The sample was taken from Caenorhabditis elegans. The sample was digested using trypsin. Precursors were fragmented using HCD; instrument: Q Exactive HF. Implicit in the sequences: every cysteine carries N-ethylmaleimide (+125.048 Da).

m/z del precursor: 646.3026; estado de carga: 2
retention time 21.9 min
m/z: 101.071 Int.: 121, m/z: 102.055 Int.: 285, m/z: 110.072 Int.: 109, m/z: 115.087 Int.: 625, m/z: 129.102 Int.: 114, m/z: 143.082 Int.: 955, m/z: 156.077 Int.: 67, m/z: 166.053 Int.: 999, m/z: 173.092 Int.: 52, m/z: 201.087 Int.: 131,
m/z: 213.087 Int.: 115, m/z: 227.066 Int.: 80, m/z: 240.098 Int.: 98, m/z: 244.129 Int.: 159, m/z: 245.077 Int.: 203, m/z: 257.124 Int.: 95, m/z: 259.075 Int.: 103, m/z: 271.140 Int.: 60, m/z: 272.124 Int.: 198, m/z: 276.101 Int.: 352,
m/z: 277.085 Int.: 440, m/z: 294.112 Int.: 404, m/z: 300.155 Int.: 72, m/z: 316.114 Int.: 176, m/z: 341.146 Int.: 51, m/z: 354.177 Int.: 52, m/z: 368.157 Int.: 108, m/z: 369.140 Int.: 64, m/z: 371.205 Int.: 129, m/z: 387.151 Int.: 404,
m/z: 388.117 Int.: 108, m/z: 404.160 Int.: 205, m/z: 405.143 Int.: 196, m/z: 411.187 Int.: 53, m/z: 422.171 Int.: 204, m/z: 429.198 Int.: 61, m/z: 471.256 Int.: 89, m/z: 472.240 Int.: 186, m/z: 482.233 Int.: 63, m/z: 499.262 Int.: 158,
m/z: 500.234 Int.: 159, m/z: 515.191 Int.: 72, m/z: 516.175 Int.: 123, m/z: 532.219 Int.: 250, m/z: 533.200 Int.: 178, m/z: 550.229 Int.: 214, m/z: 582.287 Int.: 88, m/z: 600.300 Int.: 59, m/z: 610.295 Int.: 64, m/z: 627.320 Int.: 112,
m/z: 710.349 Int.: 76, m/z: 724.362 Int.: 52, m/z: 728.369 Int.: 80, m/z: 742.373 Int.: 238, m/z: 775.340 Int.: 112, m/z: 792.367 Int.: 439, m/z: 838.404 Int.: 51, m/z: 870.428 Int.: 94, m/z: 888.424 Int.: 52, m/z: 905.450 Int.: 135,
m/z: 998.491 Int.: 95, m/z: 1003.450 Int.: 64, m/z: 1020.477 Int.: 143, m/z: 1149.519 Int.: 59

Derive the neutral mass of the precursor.
1290.591 Da [(m/z − 1.00728) × 2].

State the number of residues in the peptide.
10 residues in total.

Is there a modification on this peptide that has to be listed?
Yes. Reportable: a diglycine remnant of ubiquitin on K6 and oxidation on M10.

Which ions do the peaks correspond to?
166.053 [y1 +M[Oxidation]] | 294.112 [y2 +Q] | 422.171 [y3 +Q] | 550.229 [y4 +Q] | 792.367 [y5 +K[GG]] | 905.450 [y6 +L] | 1020.477 [y7 +D] | 1149.519 [y8 +E] | 143.082 [b2 +AA] | 272.124 [b3 +E] | 387.151 [b4 +D] | 500.234 [b5 +L] | 742.373 [b6 +K[GG]] | 870.428 [b7 +Q] | 998.491 [b8 +Q] | 276.101 [y2-H2O] | 277.085 [y2-NH3] | 404.160 [y3-H2O] | 405.143 [y3-NH3] | 532.219 [y4-H2O] | 533.200 [y4-NH3] | 728.369 [y5-CH4SO] | 775.340 [y5-NH3] | 888.424 [y6-NH3] | 1003.450 [y7-NH3] | 369.140 [b4-H2O] | 724.362 [b6-H2O] | 115.087 [a2] | 244.129 [a3] | 472.240 [a5] | 173.092 [int AE-CO] | 201.087 [int AE] | 227.066 [int ED-H2O] | 245.077 [int ED] | 257.124 [int QQ] | 316.114 [int AED] | 371.205 [int K[GG]Q] | 429.198 [int AEDL] | 471.256 [int DLK[GG]] | 499.262 [int K[GG]QQ] | 600.300 [int EDLK[GG]] | 627.320 [int K[GG]QQQ] | 101.071 [imm Q] | 102.055 [imm E]

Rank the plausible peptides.
1) AAEDLK[GG]QQQM[Oxidation] (99%)

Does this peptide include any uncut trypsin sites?
None present.